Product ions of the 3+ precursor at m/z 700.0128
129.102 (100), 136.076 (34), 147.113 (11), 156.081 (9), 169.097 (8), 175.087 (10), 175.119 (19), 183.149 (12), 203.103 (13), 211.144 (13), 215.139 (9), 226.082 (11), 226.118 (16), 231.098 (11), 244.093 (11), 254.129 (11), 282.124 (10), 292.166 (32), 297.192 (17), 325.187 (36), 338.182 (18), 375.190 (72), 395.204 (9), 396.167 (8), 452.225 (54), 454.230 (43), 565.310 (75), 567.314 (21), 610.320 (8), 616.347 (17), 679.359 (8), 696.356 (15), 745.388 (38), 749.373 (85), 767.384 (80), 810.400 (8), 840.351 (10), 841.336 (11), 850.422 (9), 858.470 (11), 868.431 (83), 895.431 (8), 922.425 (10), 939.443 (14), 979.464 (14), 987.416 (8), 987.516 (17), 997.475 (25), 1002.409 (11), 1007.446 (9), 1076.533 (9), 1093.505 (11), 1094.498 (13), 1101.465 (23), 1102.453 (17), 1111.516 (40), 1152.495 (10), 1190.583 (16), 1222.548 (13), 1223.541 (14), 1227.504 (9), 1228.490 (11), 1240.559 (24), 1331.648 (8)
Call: YKPAGVEIENETW[+15.9949]LNYR (prob. 90%)
Modified residues: oxidation on W13
Molecular formula: C95H140N24O30
Calculated mass: 2097.0167 Da
Precursor mass error: -0.1 ppm
Bonds covered: 12 of 16
Measured neutral mass: 2097.017 Da
Marked peaks: 175.119 = y(1), 338.182 = y(2), 452.225 = y(3), 565.310 = y(4), 767.384 = y(5), 868.431 = y(6), 997.475 = y(7), 1111.516 = y(8), 1240.559 = y(9), 292.166 = b(2), 616.347 = b(6), 745.388 = b(7), 858.470 = b(8), 987.516 = b(9), 1331.648 = b(12), 850.422 = y(6)-H2O, 979.464 = y(7)-H2O, 1093.505 = y(8)-H2O, 1094.498 = y(8)-NH3, 1222.548 = y(9)-H2O, 1223.541 = y(9)-NH3, 895.431 = y(15)-NH3++, 169.097 = internal-PA, 203.103 = internal-ET-CO, 226.082 = internal-EN-H2O, 226.118 = internal-PAG, 231.098 = internal-ET, 244.093 = internal-EN, 297.192 = internal-KPA, 325.187 = internal-PAGV, 454.230 = internal-PAGVE, 567.314 = internal-PAGVEI, 136.076 = Y immonium

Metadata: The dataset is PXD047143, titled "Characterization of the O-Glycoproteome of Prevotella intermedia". The sample was taken from Prevotella intermedia ATCC 25611 = DSM 20706. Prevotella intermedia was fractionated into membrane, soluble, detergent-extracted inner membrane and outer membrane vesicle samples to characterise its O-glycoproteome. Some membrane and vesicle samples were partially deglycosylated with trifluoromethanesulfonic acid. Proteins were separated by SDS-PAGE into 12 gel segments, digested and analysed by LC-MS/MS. Recorded for this sample: strain: ATCC 25611. The protease here was trypsin. MS/MS acquired on Orbitrap Fusion Lumos.